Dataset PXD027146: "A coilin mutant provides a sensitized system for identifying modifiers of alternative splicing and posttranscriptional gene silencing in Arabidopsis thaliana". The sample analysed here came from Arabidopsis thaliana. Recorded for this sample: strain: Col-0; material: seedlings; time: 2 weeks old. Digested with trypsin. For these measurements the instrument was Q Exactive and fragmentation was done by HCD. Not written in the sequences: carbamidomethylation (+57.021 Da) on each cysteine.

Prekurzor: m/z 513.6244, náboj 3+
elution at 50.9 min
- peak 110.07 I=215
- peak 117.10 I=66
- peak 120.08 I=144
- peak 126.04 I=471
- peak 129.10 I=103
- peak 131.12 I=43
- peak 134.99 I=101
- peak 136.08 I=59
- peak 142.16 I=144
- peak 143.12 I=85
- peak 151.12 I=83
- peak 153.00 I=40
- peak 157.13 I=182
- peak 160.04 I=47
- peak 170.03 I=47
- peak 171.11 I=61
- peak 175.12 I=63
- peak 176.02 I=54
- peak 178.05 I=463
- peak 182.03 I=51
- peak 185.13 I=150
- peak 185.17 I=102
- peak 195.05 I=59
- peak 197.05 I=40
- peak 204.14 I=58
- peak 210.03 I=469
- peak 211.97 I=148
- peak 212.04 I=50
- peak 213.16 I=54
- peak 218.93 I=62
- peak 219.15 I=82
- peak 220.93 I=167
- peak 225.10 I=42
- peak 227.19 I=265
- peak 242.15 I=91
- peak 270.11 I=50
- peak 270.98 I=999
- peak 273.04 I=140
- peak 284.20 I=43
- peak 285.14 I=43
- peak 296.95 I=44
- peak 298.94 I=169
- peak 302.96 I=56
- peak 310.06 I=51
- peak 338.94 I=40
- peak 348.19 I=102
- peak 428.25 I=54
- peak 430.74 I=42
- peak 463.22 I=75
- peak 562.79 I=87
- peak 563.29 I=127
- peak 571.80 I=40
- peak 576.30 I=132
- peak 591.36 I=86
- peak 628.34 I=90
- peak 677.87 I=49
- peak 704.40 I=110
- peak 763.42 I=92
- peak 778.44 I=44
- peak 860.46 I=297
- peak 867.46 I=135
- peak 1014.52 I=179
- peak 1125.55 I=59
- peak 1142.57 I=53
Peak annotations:
204.14,y2 +GK
348.19,y4 +GS
463.22,y5 +D
576.30,y6 +I
704.40,y7 +K
867.46,y8 +Y
1014.52,y9 +F
1142.57,y10 +Q
571.80,y10++
628.34,y11++ +L
677.87,y12++ +V
185.13,b2 +LA
284.20,b3 +V
129.10,y1-H2O
1125.55,y10-NH3
562.79,y10-H2O++
563.29,y10-NH3++
157.13,a2
120.08,immonium F
136.08,immonium Y
Ranking:
  LAVLQFYKIDGSGK, 0.99
Modified residues: none
Chemical formula: C72H115N17O20
Cleavages seen: 10 of 13
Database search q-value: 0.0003
Precursor neutral mass: 1537.851 Da
Residues the ladder does not order: L1-A2, G11-S12, G13-K14